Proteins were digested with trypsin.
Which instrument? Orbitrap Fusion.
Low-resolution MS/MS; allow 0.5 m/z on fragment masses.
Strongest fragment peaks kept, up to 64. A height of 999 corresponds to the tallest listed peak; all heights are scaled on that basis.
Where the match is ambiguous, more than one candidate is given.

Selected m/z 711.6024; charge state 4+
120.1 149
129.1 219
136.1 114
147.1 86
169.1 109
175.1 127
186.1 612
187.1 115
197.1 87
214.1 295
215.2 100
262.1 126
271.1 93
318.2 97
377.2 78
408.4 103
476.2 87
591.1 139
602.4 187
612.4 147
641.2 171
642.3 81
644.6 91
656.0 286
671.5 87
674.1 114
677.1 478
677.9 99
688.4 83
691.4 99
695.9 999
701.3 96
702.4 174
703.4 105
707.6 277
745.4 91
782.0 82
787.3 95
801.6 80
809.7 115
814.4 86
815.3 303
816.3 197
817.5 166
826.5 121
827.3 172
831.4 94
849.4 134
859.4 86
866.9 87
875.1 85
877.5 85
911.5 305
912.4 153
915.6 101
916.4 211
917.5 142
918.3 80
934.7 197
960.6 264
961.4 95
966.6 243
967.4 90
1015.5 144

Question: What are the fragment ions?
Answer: a_2 (186.1), y_17+++ (677.1), b_8 (815.3), b_2 (214.1), y_16++ (966.6), b_8 isotope (816.3), b_6 (602.4), Imm-F (120.1), y_14++ (849.4), y_1 (175.1), Imm-Y (136.1), b_8++ (408.4), b_7 (701.3), b_16++ (831.4), b_17++ (866.9), b_2-NH3 (197.1), y_5 (688.4)

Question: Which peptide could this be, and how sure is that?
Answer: GRPFGSVNPPHADSLEALYM(+15.99)EEVRR
Confidence: 99%
Not ruled out: none found

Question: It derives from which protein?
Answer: GM05640p (CG7239, Q95S90, Drosophila melanogaster), residues 375 to 399; number of other genes with the same peptide: 1.